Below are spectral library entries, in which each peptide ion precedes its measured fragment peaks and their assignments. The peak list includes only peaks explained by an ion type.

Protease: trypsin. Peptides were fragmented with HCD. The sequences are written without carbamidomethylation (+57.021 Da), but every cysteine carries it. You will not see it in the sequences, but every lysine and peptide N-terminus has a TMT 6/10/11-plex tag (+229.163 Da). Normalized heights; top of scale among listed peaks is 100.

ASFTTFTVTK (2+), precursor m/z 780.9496
120.080	14	imm F
221.127	3	internal FT-CO
230.169	100	intact tag
249.122	3	internal FT
273.211	22	a1
301.205	33	b1
360.242	11	a2
370.226	3	b2-H2O
376.273	35	y1
388.237	34	b2
477.320	37	y2
507.309	18	a3
535.303	24	b3
576.387	19	y3
608.356	8	a4
618.340	4	b4-H2O
636.351	28	b4
677.434	22	y4
709.403	8	a5
719.387	10	b5-H2O
737.397	29	b5
771.943	6	parent-H2O++
824.501	16	y5
856.469	12	a6
866.453	8	b6-H2O
884.464	25	b6
925.548	14	y6
957.515	6	a7
967.500	17	b7-H2O
985.511	28	b7
1026.595	13	y7
1056.585	4	a8
1066.568	11	b8-H2O
1084.579	9	b8
1173.664	6	y8
1185.623	6	b9
1260.692	13	y9
Chance of being right: 0.99

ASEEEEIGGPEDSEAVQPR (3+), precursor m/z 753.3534
112.086	10	imm R-NH3
158.091	22	y1-NH3
175.118	93	y1
230.169	100	intact tag
272.170	19	y2
284.123	10	internal GPE
342.128	13	internal PED
517.278	17	b3
570.331	21	y5
646.320	32	b4
747.368	16	a5
775.364	52	b5
786.404	35	y7
876.408	24	a6
901.430	26	y8
904.402	71	b6
1017.485	12	b7
1030.471	16	y9
1127.525	14	y10
1241.567	14	y12
Chance of being right: 0.99